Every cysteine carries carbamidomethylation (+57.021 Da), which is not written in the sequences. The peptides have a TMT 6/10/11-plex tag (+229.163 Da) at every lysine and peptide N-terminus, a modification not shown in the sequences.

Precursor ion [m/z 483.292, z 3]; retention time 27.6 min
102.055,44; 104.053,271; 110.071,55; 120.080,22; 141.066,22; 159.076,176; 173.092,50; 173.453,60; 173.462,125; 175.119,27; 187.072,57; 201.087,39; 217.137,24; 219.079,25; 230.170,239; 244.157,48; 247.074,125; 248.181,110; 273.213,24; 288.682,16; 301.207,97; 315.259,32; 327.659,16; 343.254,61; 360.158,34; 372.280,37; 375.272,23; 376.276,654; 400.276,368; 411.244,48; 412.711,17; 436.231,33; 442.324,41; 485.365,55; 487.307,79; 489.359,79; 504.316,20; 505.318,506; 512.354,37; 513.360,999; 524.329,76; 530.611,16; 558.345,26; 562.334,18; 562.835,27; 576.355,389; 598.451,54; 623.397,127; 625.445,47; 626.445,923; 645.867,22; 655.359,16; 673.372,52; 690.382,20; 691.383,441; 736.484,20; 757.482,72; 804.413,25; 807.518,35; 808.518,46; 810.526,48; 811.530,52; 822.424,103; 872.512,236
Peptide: AVLLMDAEK [99%]
Share of listed intensity explained: 81%
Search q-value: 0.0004
Source protein: E3 ubiquitin-protein ligase NEDD4-like (NEDD4L, Q96PU5)
Order not shown by the fragments: none
Fragment annotation: 102.055 imm E; 104.053 imm M; 159.076 internal DA-CO; 173.092 internal AE-CO; 187.072 internal DA; 201.087 internal AE; 219.079 internal MD-CO; 230.170 cleaved tag; 244.157 y(2)-H2O 2+; 247.074 internal MD; 273.213 a(1); 288.682 y(3) 2+; 301.207 b(1); 360.158 internal LMD; 372.280 a(2); 376.276 y(1); 400.276 b(2); 485.365 a(3); 487.307 y(2)-H2O; 505.318 y(2); 513.360 b(3); 558.345 y(3)-H2O; 576.355 y(3); 598.451 a(4); 626.445 b(4); 673.372 y(4)-H2O; 691.383 y(4); 757.482 b(5); 804.413 y(5)-H2O; 822.424 y(5); 872.512 b(6)

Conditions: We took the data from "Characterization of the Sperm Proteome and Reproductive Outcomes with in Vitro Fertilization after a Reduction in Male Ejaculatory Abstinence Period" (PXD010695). Biological source: Homo sapiens. Recorded for this sample: material: sperm from semen; clinical group: normal. The peptides result from digestion with trypsin. The mass spectrometer used was Orbitrap Fusion, with HCD as the fragmentation method.